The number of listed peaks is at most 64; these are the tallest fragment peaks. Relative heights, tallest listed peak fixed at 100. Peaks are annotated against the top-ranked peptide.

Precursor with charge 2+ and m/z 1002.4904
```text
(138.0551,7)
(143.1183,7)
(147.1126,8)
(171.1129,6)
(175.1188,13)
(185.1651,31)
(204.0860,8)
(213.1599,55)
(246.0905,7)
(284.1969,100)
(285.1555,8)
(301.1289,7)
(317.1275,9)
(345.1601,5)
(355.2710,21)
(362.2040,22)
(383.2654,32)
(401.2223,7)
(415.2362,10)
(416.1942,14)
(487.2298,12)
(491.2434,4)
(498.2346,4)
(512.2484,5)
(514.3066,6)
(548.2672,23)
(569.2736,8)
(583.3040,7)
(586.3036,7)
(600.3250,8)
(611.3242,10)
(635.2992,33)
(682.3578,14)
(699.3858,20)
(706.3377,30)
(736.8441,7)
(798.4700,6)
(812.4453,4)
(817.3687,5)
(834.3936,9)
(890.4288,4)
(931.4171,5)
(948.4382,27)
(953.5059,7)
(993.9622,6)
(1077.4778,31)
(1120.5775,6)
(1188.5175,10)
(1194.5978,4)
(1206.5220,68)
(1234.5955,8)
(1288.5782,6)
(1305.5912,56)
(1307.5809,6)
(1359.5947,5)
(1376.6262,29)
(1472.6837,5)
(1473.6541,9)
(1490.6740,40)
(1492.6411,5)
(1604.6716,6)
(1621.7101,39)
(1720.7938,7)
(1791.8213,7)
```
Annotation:
143.1183  internal AV-CO
147.1126  y1
171.1129  internal AV
185.1651  a2
213.1599  b2
246.0905  internal MN
284.1969  b3
285.1555  internal NAV
317.1275  internal MNA
345.1601  internal VMN
355.2710  a4
362.2040  y3
383.2654  b4
415.2362  internal IAVM
416.1942  internal AVMN
491.2434  y4
514.3066  b5
548.2672  y5
611.3242  b6-NH3
635.2992  y6
682.3578  b7-NH3
699.3858  b7
706.3377  y7
817.3687  y8-NH3
834.3936  y8
931.4171  y9-NH3
948.4382  y9
1077.4778  y10
1188.5175  y11-H2O
1206.5220  y11
1305.5912  y12
1359.5947  y13-NH3
1376.6262  y13
1473.6541  y14-NH3
1490.6740  y14
1604.6716  y15-NH3
1621.7101  y15
1720.7938  y16
1791.8213  y17
Proposed sequence: VIAVMNAVEENQASGESQK (confident, 99%)
Chemical formula: C82H138N24O32S
Calculated monoisotopic mass: 2002.9630 Da
Precursor mass error: +1.6 ppm
Explained intensity: 83%
Cleavages seen: 16 of 18
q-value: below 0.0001
Order not fixed by the main ion series: V1-I2, S17-Q18

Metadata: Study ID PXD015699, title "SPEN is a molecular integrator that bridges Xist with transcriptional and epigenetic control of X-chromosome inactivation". The origin of the sample is Mus musculus. Nuclear extracts from 50 million cells, sonication and Benzonase digestion, overnight GFP-trap magnetic agarose immunoprecipitation, five washes. Sample conditions: material: nuclear extract; extract: GFP-trap immunoprecipitate. Digestion: trypsin. Data were collected with HCD fragmentation on Q Exactive HF-X.